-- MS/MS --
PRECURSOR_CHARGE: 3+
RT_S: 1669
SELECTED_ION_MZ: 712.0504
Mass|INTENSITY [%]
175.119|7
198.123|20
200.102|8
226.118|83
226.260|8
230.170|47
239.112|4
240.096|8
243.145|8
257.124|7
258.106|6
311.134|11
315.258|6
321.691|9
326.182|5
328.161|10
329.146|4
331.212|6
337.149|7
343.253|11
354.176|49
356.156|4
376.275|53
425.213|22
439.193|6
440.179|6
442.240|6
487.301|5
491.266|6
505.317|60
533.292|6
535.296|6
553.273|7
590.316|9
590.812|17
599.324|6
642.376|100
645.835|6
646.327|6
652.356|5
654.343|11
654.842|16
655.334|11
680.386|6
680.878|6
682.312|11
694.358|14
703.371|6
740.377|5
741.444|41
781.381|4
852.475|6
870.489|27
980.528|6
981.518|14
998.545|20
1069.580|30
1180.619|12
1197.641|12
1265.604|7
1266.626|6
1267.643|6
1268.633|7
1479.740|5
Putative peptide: [TMT6plex]-LPSQPTTDTSTDK[TMT6plex]ER (very likely)
Modifications: a TMT 6/10/11-plex tag on the N-terminus and a TMT 6/10/11-plex tag on K13; Elemental formula: C84[13C]8H154N22[15N]2O33; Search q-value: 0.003; Source protein: Biorientation of chromosomes in cell division protein 1-like 1 (BOD1L1, Q8NFC6); Organism: Homo sapiens; Stretches of unproven order: P2-Q4, P5-T7, T9-D12, K13-E14
Identified fragments: 175.119 = y1; 230.170 = cleaved tag; 315.258 = a1; 331.212 = y3²⁺; 343.253 = b1; 533.292 = y7²⁺; 590.812 = y8²⁺; 740.377 = y11²⁺; 980.528 = b14²⁺; 1069.580 = b8; 1180.619 = y8; 1479.740 = y11

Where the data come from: Sample species: Homo sapiens. Conditions of this sample: strain: SaOS-2; material: osteosarcoma cells; tmt mix: MST4 overexpression and empty vector control, three replicates each. Digestion of the proteins employed trypsin. Measured on Orbitrap Fusion (HCD).